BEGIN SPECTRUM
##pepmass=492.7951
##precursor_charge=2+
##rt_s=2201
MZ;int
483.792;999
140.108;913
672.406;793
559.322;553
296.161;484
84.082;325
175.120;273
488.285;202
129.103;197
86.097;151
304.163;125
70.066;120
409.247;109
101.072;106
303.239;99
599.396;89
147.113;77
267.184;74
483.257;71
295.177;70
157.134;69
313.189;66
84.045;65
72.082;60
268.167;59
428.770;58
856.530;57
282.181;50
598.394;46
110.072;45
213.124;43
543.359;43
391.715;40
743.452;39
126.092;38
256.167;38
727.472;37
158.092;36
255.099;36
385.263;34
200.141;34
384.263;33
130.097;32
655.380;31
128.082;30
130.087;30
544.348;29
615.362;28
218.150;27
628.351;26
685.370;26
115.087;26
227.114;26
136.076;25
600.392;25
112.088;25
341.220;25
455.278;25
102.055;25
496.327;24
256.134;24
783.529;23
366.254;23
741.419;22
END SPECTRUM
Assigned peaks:
* 175.120 = y1
* 304.163 = y2
* 488.285 = y3
* 559.322 = y4
* 672.406 = y5
* 856.530 = y6
* 428.770 = y6++
* 313.189 = b2
* 341.220 = b5++
* 158.092 = y1-NH3
* 655.380 = y5-NH3
* 295.177 = b2-H2O
* 296.161 = b2-NH3
* 409.247 = b3-NH3
* 101.072 = a1
* 483.792 = p-H2O++
* 256.167 = internal AK[+56.0262]
* 84.045 = imm E-H2O
* 86.097 = imm L/I
* 102.055 = imm E
* 112.088 = imm R-NH3
Top hit: QK[+56.0262]LAK[+56.0262]ER [90%]
Monoisotopic mass: 983.5764 Da
Mass error: -0.7 ppm
Bond coverage: 6 of 6
Protein match: Mitochondrial import receptor subunit TOM20 homolog (TOMM20, Q15388)
Organism: Homo sapiens
Neutral mass: 983.576 Da

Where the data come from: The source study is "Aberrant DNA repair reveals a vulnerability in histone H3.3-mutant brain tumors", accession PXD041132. The sample material stems from Homo sapiens. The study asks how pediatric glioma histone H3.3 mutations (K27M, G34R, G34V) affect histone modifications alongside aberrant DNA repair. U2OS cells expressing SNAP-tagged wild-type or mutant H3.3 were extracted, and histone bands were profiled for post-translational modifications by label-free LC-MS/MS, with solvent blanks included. Sample details: strain: U2OS; material: cells (histone gel bands from total extract). enzyme=trypsin. The fragmentation method was HCD, and the measurements were made on Q Exactive HF.